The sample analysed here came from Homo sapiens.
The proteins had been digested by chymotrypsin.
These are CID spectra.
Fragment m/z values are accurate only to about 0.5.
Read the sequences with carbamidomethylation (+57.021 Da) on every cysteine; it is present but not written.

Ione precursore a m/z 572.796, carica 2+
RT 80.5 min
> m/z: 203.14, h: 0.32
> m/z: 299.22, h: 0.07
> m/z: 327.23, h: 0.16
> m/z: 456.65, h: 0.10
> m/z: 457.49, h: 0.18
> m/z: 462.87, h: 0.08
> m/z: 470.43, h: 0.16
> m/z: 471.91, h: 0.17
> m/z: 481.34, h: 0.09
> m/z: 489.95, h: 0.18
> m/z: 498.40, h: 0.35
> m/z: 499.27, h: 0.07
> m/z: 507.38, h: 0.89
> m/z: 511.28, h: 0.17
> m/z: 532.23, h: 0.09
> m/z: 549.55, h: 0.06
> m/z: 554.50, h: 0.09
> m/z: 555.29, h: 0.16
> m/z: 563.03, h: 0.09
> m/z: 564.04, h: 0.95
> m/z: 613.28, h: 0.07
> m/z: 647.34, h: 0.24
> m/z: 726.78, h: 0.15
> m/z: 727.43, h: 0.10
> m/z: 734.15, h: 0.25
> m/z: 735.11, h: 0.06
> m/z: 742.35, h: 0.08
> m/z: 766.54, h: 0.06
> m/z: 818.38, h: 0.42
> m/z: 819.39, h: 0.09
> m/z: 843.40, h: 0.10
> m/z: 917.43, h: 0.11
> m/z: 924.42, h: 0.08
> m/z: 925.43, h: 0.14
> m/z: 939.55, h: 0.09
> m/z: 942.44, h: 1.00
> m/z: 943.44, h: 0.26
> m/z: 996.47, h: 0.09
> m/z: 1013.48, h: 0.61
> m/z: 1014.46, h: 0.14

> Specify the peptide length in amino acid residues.
12 residues long.

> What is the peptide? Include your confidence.
GGLVGNDETVAL (prob. 0.99)

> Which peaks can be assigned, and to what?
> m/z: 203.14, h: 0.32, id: y2
> m/z: 299.22, h: 0.07, id: a4
> m/z: 327.23, h: 0.16, id: b4
> m/z: 456.65, h: 0.10, id: none
> m/z: 457.49, h: 0.18, id: none
> m/z: 462.87, h: 0.08, id: none
> m/z: 470.43, h: 0.16, id: none
> m/z: 471.91, h: 0.17, id: none
> m/z: 481.34, h: 0.09, id: b6-NH3
> m/z: 489.95, h: 0.18, id: none
> m/z: 498.40, h: 0.35, id: b6
> m/z: 499.27, h: 0.07, id: b6 isotope
> m/z: 507.38, h: 0.89, id: none
> m/z: 511.28, h: 0.17, id: none
> m/z: 532.23, h: 0.09, id: y5
> m/z: 549.55, h: 0.06, id: none
> m/z: 554.50, h: 0.09, id: none
> m/z: 555.29, h: 0.16, id: none
> m/z: 563.03, h: 0.09, id: none
> m/z: 564.04, h: 0.95, id: p-H2O++
> m/z: 613.28, h: 0.07, id: b7
> m/z: 647.34, h: 0.24, id: y6
> m/z: 726.78, h: 0.15, id: none
> m/z: 727.43, h: 0.10, id: none
> m/z: 734.15, h: 0.25, id: none
> m/z: 735.11, h: 0.06, id: none
> m/z: 742.35, h: 0.08, id: b8
> m/z: 766.54, h: 0.06, id: none
> m/z: 818.38, h: 0.42, id: y8
> m/z: 819.39, h: 0.09, id: y8 isotope
> m/z: 843.40, h: 0.10, id: b9
> m/z: 917.43, h: 0.11, id: y9
> m/z: 924.42, h: 0.08, id: b10-H2O
> m/z: 925.43, h: 0.14, id: b10-NH3
> m/z: 939.55, h: 0.09, id: none
> m/z: 942.44, h: 1.00, id: b10
> m/z: 943.44, h: 0.26, id: b10 isotope
> m/z: 996.47, h: 0.09, id: b11-NH3
> m/z: 1013.48, h: 0.61, id: b11
> m/z: 1014.46, h: 0.14, id: b11 isotope

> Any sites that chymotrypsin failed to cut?
1 missed: after L3.

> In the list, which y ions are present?
y2, y5, y6, y8 and y9.

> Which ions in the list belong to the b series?
b4, b6, b7, b8, b9, b10 and b11.

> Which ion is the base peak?
The ion b10 gives the peak at m/z 942.44; it corresponds to the first 10 residues (GGLVGNDETV), charge 1+.